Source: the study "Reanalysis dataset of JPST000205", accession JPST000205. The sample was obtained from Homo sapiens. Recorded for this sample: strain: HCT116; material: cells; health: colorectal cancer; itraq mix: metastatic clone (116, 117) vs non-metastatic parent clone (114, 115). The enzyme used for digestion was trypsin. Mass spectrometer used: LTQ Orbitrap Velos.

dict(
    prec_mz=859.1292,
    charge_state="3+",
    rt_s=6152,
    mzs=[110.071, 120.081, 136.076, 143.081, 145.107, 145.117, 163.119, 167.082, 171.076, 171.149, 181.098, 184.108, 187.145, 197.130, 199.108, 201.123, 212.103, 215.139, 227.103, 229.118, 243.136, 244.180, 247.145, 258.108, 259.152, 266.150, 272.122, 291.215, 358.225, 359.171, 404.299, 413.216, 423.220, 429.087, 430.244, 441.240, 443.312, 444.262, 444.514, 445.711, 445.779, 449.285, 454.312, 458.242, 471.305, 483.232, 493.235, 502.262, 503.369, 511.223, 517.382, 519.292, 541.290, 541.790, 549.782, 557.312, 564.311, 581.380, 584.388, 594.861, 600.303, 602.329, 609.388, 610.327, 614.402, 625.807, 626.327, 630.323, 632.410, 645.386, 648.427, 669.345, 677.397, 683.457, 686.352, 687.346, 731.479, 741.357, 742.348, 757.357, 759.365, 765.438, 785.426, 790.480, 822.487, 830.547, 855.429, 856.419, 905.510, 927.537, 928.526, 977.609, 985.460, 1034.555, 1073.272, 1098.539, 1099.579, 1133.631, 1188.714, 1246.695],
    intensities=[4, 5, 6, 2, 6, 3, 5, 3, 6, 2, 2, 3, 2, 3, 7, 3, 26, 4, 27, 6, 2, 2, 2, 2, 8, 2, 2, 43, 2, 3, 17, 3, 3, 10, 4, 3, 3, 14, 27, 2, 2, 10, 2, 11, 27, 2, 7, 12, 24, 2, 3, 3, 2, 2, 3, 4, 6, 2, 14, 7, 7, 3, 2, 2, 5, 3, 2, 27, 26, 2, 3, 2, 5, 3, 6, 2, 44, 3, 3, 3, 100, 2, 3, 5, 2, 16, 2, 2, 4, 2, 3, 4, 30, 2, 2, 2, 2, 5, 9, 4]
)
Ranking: {"[iTRAQ4plex]-VEEQEPELTSTPNFVVEVIK[iTRAQ4plex]": "99%"}
Modifications: an iTRAQ 4-plex tag on the N-terminus and an iTRAQ 4-plex tag on K20
Molecular formula: C110[13C]6H187N25[15N]2O38
Theoretical neutral mass: 2574.3672 Da
Protein match: Complement component 1 Q subcomponent-binding protein, mitochondrial (C1QBP, Q07021)
Precursor neutral mass: 2574.366 Da
Residues whose order the peaks leave open: T9-S10, P12-N13
Interpreted peaks: 120.081 is F immonium | 145.107 is whole tag | 181.098 is int TP-18 | 184.108 is int PN-28 | 187.145 is int LT-28 | 197.130 is int LT-18 | 199.108 is int TP | 201.123 is int VE-28 | 212.103 is int PN | 215.139 is int LT | 227.103 is int EP | 229.118 is int VE | 243.136 is int EL | 244.180 is b1 | 247.145 is int FV | 258.108 is int EQ | 291.215 is y1 | 359.171 is int PNF | 404.299 is y2 | 441.240 is int PELT | 458.242 is int PNFV | 502.262 is b3 | 503.369 is y3 | 557.312 is int PNFVV | 594.861 is y9^2 | 602.329 is a4 | 614.402 is y4-18 | 630.323 is b4 | 632.410 is y4 | 645.386 is y10^2 | 686.352 is int PNFVVE | 687.346 is int PNFVVE isotope | 731.479 is y5 | 741.357 is b5-18 | 759.365 is b5 | 830.547 is y6 | 856.419 is b6 | 977.609 is y7 | 985.460 is b7 | 1098.539 is b8 | 1188.714 is y9